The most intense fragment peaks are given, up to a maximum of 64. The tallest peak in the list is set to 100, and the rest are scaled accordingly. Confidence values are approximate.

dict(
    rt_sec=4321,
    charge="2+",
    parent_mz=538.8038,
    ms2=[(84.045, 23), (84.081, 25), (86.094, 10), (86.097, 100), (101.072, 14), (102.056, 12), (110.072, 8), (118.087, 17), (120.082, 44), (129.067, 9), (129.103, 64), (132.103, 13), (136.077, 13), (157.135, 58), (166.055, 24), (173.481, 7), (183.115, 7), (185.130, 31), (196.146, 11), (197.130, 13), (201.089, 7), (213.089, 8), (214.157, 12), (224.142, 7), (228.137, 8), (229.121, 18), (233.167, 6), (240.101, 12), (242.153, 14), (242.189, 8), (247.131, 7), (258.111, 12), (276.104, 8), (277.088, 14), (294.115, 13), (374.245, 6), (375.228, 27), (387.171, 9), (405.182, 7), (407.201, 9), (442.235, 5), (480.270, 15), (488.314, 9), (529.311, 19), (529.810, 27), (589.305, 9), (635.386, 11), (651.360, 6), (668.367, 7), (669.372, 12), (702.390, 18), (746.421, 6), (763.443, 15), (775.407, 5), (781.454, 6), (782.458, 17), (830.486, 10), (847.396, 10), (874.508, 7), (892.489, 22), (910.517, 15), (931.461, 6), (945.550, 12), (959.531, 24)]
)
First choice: ALEQFIKEV
Match confidence: high
Modified residues: none | Monoisotopic mass: 1075.5914 Da | Share of listed intensity explained: 56% | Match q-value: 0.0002 | Protein: Protein ABHD13 (ABHD13, Q7L211) | Residues: 310-318 | Taxon: Homo sapiens | Precursor neutral mass: 1075.593 Da | Residues whose order the peaks leave open: A1-L2
Peaks accounted for:
ion	m/z
imm(E-H2O)	84.045
imm(K-NH3)	84.081
imm(L/I)	86.097
imm(Q)	101.072
imm(E)	102.056
y1	118.087
imm(F)	120.082
a2	157.135
b2	185.130
y2-H2O	229.121
int EQ-H2O	240.101
int IK	242.189
y2	247.131
int EQ	258.111
y3	375.228
int EQF-H2O	387.171
int EQF	405.182
b4	442.235
b8²⁺	480.270
y4	488.314
b5	589.305
y5	635.386
b6	702.390
y6-NH3	746.421
y6	763.443
b7	830.486
y7	892.489
b8	959.531

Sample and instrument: The biological material was derived from Homo sapiens. Sample details: run type: fraction series; strain: SK-N-MC expressing HLA-A*02:01; material: cells; health: Ewing sarcoma; treatment: interferon gamma; dose: 100 IU/mL; time: 24 h; extract: HLA class I peptides (bb7.2 immunoprecipitation); fraction: 5. A protease was not used on the sample before the peptides were measured. Measured on Orbitrap Fusion (HCD).